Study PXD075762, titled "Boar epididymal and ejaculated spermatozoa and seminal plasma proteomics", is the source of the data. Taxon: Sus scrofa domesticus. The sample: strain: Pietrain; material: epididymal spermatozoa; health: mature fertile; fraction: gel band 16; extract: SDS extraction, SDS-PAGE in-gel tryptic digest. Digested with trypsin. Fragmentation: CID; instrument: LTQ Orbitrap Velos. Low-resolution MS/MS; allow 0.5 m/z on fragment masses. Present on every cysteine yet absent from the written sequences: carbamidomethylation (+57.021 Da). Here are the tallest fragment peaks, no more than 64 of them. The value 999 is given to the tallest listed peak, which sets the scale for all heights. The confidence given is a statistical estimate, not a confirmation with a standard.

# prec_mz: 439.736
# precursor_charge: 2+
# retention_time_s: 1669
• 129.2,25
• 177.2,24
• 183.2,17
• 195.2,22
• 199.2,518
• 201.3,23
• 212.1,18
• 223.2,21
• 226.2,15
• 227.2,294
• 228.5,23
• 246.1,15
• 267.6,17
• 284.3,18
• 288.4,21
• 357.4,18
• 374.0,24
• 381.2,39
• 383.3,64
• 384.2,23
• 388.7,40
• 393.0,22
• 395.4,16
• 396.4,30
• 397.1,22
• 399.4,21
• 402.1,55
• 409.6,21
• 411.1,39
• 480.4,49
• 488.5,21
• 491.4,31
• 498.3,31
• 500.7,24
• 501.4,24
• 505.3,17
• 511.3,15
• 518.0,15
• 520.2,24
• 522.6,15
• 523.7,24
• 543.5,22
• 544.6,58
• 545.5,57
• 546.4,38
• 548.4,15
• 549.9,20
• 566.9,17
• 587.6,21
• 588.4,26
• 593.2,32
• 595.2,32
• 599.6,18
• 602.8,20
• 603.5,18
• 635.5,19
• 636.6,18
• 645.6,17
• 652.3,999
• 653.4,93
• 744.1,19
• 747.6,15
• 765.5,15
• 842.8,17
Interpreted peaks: 652.3: y6, 383.3: y7^2, 227.2: b2, 498.3: b5, 129.2: y1-H2O, 199.2: a2, 653.4: y6 isotope
Shortlist: {"LLGDVM(ox)SK": 0.99}
Cleavages seen: 3 of 7
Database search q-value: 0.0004
From protein: Amine oxidase (IL4I1, A0A8D0TQD1)
Protein positions: 237-244
Protein's organism: Sus scrofa
Precursor neutral mass: 877.457 Da
Order not fixed by the main ion series: G3-V5, M6-K8